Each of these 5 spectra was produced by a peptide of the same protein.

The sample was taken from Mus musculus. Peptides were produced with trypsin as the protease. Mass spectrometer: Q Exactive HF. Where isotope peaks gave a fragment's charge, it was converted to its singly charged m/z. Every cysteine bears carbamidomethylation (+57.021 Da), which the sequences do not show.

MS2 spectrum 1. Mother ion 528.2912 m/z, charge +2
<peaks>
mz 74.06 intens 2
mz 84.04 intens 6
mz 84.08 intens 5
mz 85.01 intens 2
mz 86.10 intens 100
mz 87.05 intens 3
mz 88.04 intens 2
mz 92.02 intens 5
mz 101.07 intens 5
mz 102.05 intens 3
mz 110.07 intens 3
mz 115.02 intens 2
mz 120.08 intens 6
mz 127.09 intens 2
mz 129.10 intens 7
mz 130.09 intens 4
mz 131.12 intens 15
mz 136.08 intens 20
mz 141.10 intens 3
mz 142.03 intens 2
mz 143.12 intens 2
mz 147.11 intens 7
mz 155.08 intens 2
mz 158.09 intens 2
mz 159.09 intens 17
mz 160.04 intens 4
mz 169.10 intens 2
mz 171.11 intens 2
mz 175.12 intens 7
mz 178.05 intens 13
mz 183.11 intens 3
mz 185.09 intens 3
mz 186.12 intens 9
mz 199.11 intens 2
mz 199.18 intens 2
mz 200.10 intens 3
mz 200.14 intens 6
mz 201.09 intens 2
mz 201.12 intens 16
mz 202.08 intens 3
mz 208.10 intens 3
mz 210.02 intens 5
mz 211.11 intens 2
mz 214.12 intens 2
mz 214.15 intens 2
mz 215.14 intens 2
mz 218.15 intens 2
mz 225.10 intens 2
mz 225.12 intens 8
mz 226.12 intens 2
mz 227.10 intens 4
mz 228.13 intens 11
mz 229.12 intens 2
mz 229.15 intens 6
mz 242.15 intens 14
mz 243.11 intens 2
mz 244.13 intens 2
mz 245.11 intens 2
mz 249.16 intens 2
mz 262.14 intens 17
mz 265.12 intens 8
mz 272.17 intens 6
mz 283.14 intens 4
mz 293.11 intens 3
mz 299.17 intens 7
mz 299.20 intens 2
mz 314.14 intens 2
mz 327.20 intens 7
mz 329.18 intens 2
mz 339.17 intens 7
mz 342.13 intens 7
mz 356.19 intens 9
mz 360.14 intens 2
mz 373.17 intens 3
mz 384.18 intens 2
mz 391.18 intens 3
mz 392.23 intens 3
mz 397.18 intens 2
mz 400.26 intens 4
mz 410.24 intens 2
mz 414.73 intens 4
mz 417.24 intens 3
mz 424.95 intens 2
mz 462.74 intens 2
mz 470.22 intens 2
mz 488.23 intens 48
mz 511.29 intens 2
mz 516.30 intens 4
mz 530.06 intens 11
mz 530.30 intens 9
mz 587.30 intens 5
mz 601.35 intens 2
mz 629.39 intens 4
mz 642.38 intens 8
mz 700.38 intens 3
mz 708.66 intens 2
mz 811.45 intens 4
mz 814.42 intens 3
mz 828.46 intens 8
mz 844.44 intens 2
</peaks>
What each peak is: 84.04 imm E-H2O, 84.08 imm K-NH3, 86.10 imm L/I, 87.05 imm N, 88.04 imm D, 101.07 imm Q, 102.05 imm E, 129.10 y1-H2O, 130.09 y1-NH3, 147.11 y1, 214.15 a2, 225.12 b2-NH3, 242.15 b2, 244.13 y2-H2O, 245.11 y2-NH3, 262.14 y2, 327.20 internal-NLV, 339.17 b3-NH3, 342.13 internal-PED, 356.19 b3, 373.17 y3-H2O, 391.18 y3, 462.74 y8-H2O²⁺, 470.22 y4-H2O, 488.23 y4, 587.30 y5, 700.38 y6, 814.42 y7
Putative peptide: IQNLVPEDK [very strong]

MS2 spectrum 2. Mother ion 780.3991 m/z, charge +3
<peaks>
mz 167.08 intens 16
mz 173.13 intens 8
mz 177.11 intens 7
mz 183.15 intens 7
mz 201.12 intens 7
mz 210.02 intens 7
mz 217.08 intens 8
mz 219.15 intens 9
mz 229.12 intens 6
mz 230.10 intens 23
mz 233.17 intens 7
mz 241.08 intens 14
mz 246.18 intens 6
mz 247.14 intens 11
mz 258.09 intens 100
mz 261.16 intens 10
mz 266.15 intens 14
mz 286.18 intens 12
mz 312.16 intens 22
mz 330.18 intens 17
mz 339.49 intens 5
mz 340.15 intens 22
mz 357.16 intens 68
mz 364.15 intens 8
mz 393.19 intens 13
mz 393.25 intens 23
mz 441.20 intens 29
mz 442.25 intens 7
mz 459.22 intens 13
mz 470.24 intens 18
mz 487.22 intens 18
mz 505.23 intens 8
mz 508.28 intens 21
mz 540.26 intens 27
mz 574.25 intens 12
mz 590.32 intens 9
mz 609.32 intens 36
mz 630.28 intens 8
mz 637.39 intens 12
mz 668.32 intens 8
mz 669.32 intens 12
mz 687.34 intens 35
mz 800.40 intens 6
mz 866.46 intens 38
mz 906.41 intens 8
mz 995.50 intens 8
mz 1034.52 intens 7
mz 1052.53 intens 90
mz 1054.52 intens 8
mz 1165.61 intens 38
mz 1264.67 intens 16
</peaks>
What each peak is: 173.13 internal-LS-CO, 201.12 internal-LS, 217.08 internal-Q(+0.98)S, 219.15 internal-VF-CO, 229.12 internal-EV, 230.10 internal-PC-CO, 233.17 internal-FL-CO, 241.08 b2-H2O, 246.18 y2, 247.14 internal-VF, 258.09 internal-PC, 261.16 internal-FL, 340.15 b3-H2O, 357.16 internal-PCV, 364.15 internal-TDF, 393.25 y3, 470.24 internal-IPCV, 487.22 b4-H2O, 505.23 b4, 508.28 y4, 609.32 y5, 687.34 b6-H2O, 866.46 y8, 995.50 y9, 1034.52 y10-H2O, 1052.53 y10, 1165.61 y11, 1264.67 y12
Putative peptide: EEVFLSIPCVLGQ(+0.98)SGITDFVK [very strong]

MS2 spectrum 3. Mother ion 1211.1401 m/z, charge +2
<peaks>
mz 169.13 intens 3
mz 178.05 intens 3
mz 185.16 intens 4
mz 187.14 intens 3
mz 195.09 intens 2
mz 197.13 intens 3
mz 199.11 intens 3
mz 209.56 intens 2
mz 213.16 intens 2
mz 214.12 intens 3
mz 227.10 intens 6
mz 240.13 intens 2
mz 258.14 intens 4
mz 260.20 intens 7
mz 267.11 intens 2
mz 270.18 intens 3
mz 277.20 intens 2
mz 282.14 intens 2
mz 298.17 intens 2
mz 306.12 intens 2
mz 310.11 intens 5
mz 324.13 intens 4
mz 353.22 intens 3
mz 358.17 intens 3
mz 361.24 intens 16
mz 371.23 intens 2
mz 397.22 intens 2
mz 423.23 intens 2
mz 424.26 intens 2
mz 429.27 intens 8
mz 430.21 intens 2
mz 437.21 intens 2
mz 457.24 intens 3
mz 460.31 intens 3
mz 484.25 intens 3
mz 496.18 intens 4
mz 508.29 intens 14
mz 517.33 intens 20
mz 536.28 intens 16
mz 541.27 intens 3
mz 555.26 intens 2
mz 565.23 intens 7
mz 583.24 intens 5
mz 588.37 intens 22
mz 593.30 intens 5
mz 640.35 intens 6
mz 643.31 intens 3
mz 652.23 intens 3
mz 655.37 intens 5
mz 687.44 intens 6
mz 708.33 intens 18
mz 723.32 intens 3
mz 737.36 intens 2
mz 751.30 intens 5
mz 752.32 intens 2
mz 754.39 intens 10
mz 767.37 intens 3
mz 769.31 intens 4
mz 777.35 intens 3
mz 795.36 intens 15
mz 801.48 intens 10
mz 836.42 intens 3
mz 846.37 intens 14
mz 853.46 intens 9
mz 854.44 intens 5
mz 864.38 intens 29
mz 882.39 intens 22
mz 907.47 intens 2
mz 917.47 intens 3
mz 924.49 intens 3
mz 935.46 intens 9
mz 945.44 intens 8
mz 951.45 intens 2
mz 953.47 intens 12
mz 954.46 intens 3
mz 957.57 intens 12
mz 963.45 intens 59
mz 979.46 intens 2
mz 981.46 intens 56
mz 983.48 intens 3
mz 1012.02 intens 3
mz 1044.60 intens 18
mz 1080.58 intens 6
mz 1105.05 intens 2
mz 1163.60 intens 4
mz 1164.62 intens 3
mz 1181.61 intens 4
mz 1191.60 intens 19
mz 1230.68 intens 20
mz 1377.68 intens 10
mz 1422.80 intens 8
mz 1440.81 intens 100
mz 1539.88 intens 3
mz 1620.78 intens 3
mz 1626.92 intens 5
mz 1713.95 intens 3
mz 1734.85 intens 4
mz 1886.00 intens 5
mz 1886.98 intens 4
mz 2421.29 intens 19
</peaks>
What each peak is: 169.13 internal-VP-CO, 185.16 a2, 195.09 internal-HG, 197.13 internal-VP, 213.16 b2, 214.12 internal-VN, 240.13 internal-GVT-H2O, 258.14 internal-GVT, 260.20 y2, 267.11 internal-EH, 270.18 b3, 306.12 internal-GEH-H2O, 310.11 internal-HGD, 324.13 internal-GEH, 358.17 internal-SGVN, 361.24 y3, 371.23 internal-GVTL, 397.22 internal-PIW, 430.21 internal-WSGV, 437.21 internal-LGEH, 460.31 y4, 484.25 internal-PIWS, 508.29 a5, 517.33 y5, 536.28 b5, 541.27 internal-PIWSG, 588.37 y6, 593.30 b6, 640.35 internal-PIWSGV, 687.44 y7, 708.33 b7, 767.37 a8, 777.35 b8-H2O, 795.36 b8, 801.48 y8, 864.38 b9-H2O, 882.39 b9, 917.47 b18²⁺, 953.47 a10, 957.57 y10, 963.45 b10-H2O, 981.46 b10, 1012.02 y20²⁺, 1044.60 y11, 1105.05 y22²⁺, 1163.60 a12, 1191.60 b12, 1230.68 y12, 1377.68 b13, 1422.80 y14-H2O, 1440.81 y14, 1539.88 y15, 1620.78 b16, 1626.92 y16, 1713.95 y17, 1734.85 b17, 1886.00 y19
Putative peptide: VLGEHGDSSVPIWSGVNVAGVTLK [very strong]

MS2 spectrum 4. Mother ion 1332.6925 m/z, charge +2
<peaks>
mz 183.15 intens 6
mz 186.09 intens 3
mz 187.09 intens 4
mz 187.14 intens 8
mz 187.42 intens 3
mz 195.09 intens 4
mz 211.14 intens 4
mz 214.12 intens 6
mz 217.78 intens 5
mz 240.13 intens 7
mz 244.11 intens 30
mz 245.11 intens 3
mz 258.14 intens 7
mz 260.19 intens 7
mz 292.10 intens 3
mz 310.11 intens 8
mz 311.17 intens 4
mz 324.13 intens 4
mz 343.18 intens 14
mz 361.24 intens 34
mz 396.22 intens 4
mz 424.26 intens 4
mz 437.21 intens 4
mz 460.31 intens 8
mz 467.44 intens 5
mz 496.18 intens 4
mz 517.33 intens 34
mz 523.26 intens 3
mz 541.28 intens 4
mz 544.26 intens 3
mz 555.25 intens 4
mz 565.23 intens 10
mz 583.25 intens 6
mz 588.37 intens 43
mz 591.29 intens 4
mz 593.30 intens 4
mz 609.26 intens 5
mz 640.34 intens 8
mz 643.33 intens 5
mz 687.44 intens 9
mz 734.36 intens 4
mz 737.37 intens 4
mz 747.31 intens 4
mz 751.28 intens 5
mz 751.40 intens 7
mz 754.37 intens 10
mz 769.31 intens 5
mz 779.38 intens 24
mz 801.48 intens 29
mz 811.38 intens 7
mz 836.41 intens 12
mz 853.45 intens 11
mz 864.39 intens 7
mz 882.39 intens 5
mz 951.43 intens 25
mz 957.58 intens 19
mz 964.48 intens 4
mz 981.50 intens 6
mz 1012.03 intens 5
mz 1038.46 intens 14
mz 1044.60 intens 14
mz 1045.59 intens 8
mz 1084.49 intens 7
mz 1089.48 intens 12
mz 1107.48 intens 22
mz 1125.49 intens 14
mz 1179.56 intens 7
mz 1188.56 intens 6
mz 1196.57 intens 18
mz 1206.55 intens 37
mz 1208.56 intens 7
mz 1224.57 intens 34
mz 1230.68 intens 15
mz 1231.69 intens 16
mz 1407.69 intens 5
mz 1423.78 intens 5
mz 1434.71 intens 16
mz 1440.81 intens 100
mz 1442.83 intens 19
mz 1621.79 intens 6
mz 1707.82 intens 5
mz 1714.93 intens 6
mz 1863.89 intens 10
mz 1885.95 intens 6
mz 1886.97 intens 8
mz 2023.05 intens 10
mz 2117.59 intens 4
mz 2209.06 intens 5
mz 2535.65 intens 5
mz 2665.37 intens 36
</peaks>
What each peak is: 183.15 internal-PI-CO, 195.09 internal-HG, 211.14 internal-PI, 214.12 internal-VN, 240.13 internal-GVT-H2O, 244.11 b2, 258.14 internal-GVT, 260.19 y2, 310.11 internal-HGD, 324.13 internal-GEH, 343.18 b3, 361.24 y3, 437.21 internal-LGEH, 460.31 y4, 517.33 y5, 541.28 internal-PIWSG, 588.37 y6, 640.34 internal-PIWSGV, 687.44 y7, 779.38 b7, 801.48 y8, 836.41 b8, 951.43 b9, 957.58 y10, 1012.03 y20²⁺, 1038.46 b10, 1044.60 y11, 1107.48 b11-H2O, 1125.49 b11, 1196.57 a12, 1206.55 b12-H2O, 1224.57 b12, 1230.68 y12, 1231.69 y12 13C, 1423.78 y14-NH3, 1434.71 b14, 1440.81 y14, 1707.82 b16, 1863.89 b18, 2023.05 y20
Putative peptide: GWVLGEHGDSSVPIWSGVNVAGVTLK [very strong]

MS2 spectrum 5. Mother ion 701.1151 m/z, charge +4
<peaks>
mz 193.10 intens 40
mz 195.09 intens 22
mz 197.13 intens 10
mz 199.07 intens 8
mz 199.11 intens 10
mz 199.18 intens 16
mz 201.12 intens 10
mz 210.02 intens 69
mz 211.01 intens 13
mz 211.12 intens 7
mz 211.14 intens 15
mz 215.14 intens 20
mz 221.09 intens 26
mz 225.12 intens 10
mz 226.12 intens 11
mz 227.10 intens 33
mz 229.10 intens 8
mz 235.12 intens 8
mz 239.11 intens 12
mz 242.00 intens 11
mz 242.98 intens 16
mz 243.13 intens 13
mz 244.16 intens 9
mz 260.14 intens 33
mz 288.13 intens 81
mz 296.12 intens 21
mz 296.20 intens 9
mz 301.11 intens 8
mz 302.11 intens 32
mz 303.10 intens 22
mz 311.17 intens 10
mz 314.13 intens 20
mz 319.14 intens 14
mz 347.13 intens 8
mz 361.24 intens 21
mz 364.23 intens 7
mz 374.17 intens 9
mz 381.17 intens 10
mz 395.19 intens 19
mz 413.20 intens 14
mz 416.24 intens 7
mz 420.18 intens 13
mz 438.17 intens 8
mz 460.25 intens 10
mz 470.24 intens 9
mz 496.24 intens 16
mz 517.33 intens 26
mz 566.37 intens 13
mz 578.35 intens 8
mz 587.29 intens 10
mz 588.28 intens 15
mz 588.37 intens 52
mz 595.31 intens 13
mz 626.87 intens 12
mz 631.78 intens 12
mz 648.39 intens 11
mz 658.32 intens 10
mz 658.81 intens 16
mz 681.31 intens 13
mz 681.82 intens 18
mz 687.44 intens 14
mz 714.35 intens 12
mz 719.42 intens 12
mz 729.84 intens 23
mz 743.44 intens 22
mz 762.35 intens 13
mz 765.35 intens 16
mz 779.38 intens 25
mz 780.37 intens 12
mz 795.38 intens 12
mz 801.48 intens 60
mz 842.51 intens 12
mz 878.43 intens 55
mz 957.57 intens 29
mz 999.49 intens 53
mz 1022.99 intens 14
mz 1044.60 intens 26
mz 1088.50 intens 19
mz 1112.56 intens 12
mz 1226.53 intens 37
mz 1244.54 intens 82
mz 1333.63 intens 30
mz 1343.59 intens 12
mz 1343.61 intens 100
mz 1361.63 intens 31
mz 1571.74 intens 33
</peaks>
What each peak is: 195.09 b2, 361.24 y3, 381.17 b3, 517.33 y5, 588.37 y6, 631.78 b12²⁺, 681.31 b13²⁺, 687.44 y7, 729.84 b14²⁺, 779.38 b7, 801.48 y8, 957.57 y10, 1044.60 y11, 1088.50 b10, 1244.54 b12-H2O, 1333.63 a13, 1343.61 b13-H2O, 1361.63 b13, 1571.74 b15
Putative peptide: HGWVLGEHGDSSVPIWSGVNVAGVTLK [very strong]

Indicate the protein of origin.
L-lactate dehydrogenase C chain (Ldhc, P00342).

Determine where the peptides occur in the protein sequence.
IQNLVPEDK (9-17), HGWVLGEHGDSSVPIWSGVNVAGVTLK (186-212), GWVLGEHGDSSVPIWSGVNVAGVTLK (187-212), VLGEHGDSSVPIWSGVNVAGVTLK (189-212), EEVFLSIPCVLGQSGITDFVK (285-305).

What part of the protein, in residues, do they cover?
They account for 57 of the protein's 332 residues (17%).